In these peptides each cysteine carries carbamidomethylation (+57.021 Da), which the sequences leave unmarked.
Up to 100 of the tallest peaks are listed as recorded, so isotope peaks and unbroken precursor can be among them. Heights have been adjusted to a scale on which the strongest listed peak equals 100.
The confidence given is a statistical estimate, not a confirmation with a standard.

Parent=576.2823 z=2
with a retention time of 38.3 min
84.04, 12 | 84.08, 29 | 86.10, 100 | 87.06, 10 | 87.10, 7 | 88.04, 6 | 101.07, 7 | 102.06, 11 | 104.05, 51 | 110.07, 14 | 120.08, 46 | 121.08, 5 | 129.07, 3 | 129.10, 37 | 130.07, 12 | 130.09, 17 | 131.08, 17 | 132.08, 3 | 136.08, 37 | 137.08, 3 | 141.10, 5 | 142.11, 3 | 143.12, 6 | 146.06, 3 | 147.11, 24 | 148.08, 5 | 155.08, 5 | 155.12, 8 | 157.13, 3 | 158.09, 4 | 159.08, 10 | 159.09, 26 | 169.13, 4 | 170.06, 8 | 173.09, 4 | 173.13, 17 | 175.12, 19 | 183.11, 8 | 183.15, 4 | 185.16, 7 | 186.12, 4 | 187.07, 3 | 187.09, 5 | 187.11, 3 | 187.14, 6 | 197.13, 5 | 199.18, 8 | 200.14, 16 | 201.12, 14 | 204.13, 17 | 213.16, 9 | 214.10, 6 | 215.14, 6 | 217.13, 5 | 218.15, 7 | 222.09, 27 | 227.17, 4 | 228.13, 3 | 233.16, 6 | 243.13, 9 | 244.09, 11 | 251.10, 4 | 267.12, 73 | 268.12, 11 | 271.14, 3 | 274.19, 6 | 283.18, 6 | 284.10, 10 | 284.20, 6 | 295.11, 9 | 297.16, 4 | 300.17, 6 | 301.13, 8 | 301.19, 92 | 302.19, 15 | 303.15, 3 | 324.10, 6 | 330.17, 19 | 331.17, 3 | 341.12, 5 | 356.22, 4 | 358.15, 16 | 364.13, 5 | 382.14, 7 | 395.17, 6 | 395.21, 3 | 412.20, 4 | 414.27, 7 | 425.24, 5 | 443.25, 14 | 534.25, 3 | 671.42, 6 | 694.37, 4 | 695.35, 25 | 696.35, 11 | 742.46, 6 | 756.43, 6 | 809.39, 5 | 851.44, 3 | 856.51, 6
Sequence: GDAVDWIYGR
Est. probability: 0.90
Formula: C52H74N14O16
Calculated mass: 1150.5407 Da
Mass error: +8.1 ppm
Bonds covered: 5 of 9
Organism: Aliivibrio salmonicida
Order not shown by the fragments: G1-A3, W6-I7, Y8-G9
Fragment annotation: 175.12 (y1), 395.21 (y3), 694.37 (y5), 809.39 (y6), 244.09 (b3), 158.09 (y1-NH3), 86.10 (L/I immonium), 88.04 (D immonium), 136.08 (Y immonium), 159.09 (W immonium), 87.10 (L/I immonium iso1), 137.08 (Y immonium iso1)
Apparently also in the isolation window: MYSLEIIPGK, charge 2, m/z 575.81; its peaks: 147.11 (y1), 204.13 (y2), 295.11 (b2), 301.19 (y3), 382.14 (b3), 414.27 (y4), 856.51 (y8)

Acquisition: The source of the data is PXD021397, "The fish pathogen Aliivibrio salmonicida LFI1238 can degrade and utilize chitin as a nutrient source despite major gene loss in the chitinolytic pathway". Species of origin: Aliivibrio salmonicida LFI1238. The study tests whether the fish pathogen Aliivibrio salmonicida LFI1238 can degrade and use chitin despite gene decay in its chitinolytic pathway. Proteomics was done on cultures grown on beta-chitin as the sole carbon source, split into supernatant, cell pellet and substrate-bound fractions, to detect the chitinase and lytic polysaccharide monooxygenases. Sample details: strain: LFI1238; medium: minimal medium with 1% beta-chitin as sole carbon source; time: mid-exponential phase. Peptides were generated by digestion with trypsin. Fragmentation: HCD; instrument: Q Exactive.